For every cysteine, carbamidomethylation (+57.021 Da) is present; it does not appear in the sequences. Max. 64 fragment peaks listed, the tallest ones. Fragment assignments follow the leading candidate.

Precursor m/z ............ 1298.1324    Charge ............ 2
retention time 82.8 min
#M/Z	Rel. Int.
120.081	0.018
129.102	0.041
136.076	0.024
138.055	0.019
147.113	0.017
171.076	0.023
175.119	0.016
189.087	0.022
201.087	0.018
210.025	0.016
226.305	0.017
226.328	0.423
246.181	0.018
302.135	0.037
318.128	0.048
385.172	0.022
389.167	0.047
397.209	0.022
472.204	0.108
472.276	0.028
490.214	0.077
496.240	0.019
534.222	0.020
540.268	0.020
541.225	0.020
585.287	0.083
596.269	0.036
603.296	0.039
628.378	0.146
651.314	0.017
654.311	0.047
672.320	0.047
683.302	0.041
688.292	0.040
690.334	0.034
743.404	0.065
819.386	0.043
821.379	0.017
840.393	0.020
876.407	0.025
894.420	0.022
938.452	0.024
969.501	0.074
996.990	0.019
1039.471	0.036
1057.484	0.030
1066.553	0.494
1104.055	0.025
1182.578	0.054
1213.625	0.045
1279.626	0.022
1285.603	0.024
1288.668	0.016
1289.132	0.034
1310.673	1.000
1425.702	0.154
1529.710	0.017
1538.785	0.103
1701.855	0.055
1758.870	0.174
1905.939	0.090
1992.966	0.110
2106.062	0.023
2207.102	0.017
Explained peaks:
m/z 120.081: imm F
m/z 129.102: y1-H2O
m/z 136.076: imm Y
m/z 147.113: y1
m/z 171.076: b2-H2O
m/z 189.087: b2
m/z 201.087: int EA
m/z 246.181: y2
m/z 302.135: int TEA
m/z 318.128: b3
m/z 389.167: b4
m/z 472.204: b5-H2O
m/z 472.276: y4
m/z 490.214: b5
m/z 585.287: b6-H2O
m/z 603.296: b6
m/z 628.378: y5
m/z 672.320: b7-H2O
m/z 683.302: int PFPPED
m/z 690.334: b7
m/z 743.404: y6
m/z 819.386: b8-H2O
m/z 876.407: b9-H2O
m/z 894.420: b9
m/z 969.501: y8
m/z 996.990: y17++
m/z 1039.471: b10-H2O
m/z 1057.484: b10
m/z 1066.553: y9
m/z 1104.055: y19++
m/z 1213.625: y10
m/z 1285.603: b12
m/z 1289.132: precursor-H2O++
m/z 1310.673: y11
m/z 1425.702: y12
m/z 1529.710: b14
m/z 1538.785: y13
m/z 1701.855: y14
m/z 1758.870: y15
m/z 1905.939: y16
m/z 1992.966: y17
m/z 2106.062: y18
m/z 2207.102: y19
Peptide: STEATLSFGYLDPFPPEDRPEVK, 99%
Mods: none
Monoisotopic mass: 2594.2540 Da
Precursor mass error: -1.5 ppm
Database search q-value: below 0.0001
Observed mass: 2594.250 Da

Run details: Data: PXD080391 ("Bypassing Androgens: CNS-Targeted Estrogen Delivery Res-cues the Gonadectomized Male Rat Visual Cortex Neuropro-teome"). Origin (species): Rattus norvegicus. Enzyme used for proteolysis: trypsin. These spectra were measured on Orbitrap Exploris 480.